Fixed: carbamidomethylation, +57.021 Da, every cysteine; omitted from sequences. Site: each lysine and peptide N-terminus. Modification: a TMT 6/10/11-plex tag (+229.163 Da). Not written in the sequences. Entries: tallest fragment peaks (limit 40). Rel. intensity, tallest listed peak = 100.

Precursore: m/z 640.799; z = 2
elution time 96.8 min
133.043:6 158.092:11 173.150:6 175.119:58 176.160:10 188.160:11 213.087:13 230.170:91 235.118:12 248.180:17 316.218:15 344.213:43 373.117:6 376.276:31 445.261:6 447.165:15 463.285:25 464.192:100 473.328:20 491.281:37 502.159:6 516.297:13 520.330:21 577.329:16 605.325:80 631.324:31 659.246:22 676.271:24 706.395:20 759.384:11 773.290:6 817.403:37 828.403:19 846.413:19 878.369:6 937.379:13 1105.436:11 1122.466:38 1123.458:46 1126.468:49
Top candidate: NFNPDCER
Assignment confidence: 98%
Runners-up: none
Mods: only the fixed ones
Chemical formula: C50[13C]4H82N15[15N]O18S
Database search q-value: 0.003
Protein match: Tubulin--tyrosine ligase-like protein 12 (TTLL12, Q14166)
Observed mass: 1279.583 Da
Order not fixed by the main ion series: P4-D5, C6-E7
Peak identities: y3 = 464.192, whole tag = 230.170, b3 = 605.325, y1 = 175.119, b1 = 344.213, b2 = 491.281, b5 = 817.403, a2 = 463.285, y5 = 676.271, y5-NH3 = 659.246, a3 = 577.329, a1 = 316.218, y3-NH3 = 447.165, y7 = 937.379, int. PD = 213.087, y1-NH3 = 158.092, y6-NH3 = 773.290, C(cam) immonium = 133.043, int. PDCE = 502.159, int. PDC = 373.117

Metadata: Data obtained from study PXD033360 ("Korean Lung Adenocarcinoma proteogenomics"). The biological material was derived from Homo sapiens. Sample details: material: lung tissue; clinical group: never-smoker lung adenocarcinoma without EGFR or ALK alteration; extract: tryptic peptides, high-pH reversed-phase fraction, global proteome; fraction: 23. Digest: trypsin. The mass spectrometer used was Q Exactive, with HCD as the fragmentation method.